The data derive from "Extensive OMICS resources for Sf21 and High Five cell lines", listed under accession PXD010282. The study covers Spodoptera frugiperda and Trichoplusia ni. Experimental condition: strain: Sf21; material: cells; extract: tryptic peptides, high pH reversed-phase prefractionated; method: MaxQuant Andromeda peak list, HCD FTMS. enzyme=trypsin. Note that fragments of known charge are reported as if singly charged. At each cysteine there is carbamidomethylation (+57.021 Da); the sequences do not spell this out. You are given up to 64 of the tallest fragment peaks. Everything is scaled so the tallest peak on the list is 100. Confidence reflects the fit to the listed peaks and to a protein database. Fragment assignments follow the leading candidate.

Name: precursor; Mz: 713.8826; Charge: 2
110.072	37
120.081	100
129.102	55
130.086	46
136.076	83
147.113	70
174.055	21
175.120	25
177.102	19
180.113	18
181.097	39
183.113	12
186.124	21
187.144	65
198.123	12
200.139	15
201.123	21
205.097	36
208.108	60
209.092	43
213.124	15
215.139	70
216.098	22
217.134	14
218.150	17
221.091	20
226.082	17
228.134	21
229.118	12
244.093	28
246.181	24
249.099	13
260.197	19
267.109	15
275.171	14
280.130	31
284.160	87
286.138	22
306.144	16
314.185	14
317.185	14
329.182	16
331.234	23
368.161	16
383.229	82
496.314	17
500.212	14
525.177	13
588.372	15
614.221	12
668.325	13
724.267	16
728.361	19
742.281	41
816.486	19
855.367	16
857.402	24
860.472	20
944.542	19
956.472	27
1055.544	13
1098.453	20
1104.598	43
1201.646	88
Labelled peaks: 147.113 (y1) | 246.181 (y2) | 860.472 (y8) | 1104.598 (y10) | 1201.646 (y11) | 129.102 (y1-H2O) | 130.086 (y1-NH3) | 208.108 (b2-H2O) | 209.092 (b2-NH3) | 306.144 (b3-NH3) | 198.123 (a2) | 120.081 (F immonium)
Best hit: QPPPFSLADEVVK (good)
Modifications: none
Formula: C66H103N15O20
Calculated mass: 1425.7504 Da
Mass error: +0.2 ppm
Matched intensity: 31%
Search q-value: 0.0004
From protein: Laminin subunit alpha isoform X1 (LOC118263853, A0A9R0F4E5)
Protein positions: 2544-2556
Organism: Spodoptera frugiperda
Precursor neutral mass: 1425.751 Da
Order not shown by the fragments: Q1-P2, P4-F5, S6-V11